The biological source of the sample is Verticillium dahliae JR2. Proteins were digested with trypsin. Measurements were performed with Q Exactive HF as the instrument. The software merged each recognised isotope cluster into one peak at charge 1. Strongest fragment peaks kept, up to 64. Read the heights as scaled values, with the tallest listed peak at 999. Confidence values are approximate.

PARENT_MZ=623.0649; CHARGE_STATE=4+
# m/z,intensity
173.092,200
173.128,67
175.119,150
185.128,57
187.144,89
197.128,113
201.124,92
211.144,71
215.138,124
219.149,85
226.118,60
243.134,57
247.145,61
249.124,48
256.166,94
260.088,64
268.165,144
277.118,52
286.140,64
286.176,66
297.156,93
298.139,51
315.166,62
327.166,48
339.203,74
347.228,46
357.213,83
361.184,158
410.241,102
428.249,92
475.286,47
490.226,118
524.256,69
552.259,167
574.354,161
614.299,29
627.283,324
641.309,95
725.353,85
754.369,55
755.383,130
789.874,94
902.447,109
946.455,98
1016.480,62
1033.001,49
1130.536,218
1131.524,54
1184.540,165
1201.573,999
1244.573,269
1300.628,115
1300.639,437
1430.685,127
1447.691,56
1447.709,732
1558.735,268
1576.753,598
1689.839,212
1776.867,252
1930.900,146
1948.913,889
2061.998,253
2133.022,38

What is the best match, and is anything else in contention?
  AAITALGDSLEFVANNFKHEGER (prob. 0.99)

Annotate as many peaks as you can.
173.092 -> int(TA); 173.128 -> int(SL-CO); 175.119 -> y1; 185.128 -> int(AI); 187.144 -> int(IT-CO); 197.128 -> int(IT-H2O); 201.124 -> int(SL); 215.138 -> int(IT); 219.149 -> int(FV-CO); 243.134 -> int(LE); 247.145 -> int(FV); 249.124 -> int(EF-CO); 256.166 -> b3; 260.088 -> int(GDS); 268.165 -> int(AIT-H2O); 277.118 -> int(EF); 286.140 -> int(LGD); 286.176 -> int(AIT); 339.203 -> b4-H2O; 357.213 -> b4; 361.184 -> y3; 410.241 -> b5-H2O; 428.249 -> b5; 490.226 -> y4; 627.283 -> y5; 755.383 -> y6; 902.447 -> y7; 946.455 -> y16++; 1016.480 -> y8; 1130.536 -> y9; 1184.540 -> y10-NH3; 1201.573 -> y10; 1300.639 -> y11; 1430.685 -> y12-NH3; 1447.709 -> y12; 1558.735 -> y13-H2O; 1576.753 -> y13; 1689.839 -> y14; 1776.867 -> y15; 1930.900 -> y17-H2O; 1948.913 -> y17; 2061.998 -> y18; 2133.022 -> y19

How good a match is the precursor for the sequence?
The theoretical m/z is 623.0659, which gives an error of -1.7 ppm.

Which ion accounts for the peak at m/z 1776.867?
m/z: 1776.867 | Ion: y15 | Description: the last 15 residues (SLEFVANNFKHEGER), charge 1+

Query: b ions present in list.
b3, b4 and b5.